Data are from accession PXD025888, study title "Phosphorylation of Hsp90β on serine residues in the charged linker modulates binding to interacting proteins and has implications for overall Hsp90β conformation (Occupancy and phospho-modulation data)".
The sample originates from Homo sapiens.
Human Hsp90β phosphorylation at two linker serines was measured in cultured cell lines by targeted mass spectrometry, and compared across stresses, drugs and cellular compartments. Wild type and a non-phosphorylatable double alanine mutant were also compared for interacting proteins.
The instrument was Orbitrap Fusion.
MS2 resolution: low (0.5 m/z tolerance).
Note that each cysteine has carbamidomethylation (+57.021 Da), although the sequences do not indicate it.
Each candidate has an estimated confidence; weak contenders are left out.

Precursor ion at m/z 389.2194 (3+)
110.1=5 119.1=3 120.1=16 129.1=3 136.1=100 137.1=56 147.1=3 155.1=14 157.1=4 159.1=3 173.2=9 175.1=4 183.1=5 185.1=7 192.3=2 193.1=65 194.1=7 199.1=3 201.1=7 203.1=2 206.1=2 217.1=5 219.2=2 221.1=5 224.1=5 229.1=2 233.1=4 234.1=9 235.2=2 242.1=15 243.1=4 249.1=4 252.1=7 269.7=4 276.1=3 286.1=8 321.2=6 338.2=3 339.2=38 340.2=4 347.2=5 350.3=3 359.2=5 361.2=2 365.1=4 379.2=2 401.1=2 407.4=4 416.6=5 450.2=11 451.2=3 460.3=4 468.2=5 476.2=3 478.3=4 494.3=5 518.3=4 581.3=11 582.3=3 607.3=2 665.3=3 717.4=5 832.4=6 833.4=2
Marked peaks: 136.1 (imm Y), 155.1 (y1), 193.1 (a2), 203.1 (b2-H2O), 221.1 (b2), 224.1 (y2-H2O), 242.1 (y2), 321.2 (y3-H2O), 339.2 (y3), 359.2 (y6^2), 450.2 (y4-H2O), 468.2 (y4), 581.3 (y5), 582.3 (y5+i), 717.4 (y6), 832.4 (y7), 833.4 (y7+i)
Best match: GYLDK[Label:13C(6)15N(2)]LEPSK[Label:13C(6)15N(2)] (confidence 0.99)
Modified residues: a heavy SILAC label on K5 and a heavy SILAC label on K10
Elemental formula: C40[13C]12H84N8[15N]4O17
Share of listed intensity explained: 54%
Backbone bonds with an ion: 8 of 9
Protein match: ATP synthase F(1) complex subunit alpha, mitochondrial (ATP5F1A, P25705)
Protein positions: 494-503
Organism: Homo sapiens
Observed mass: 1164.636 Da
Order taken from the database: G1-Y2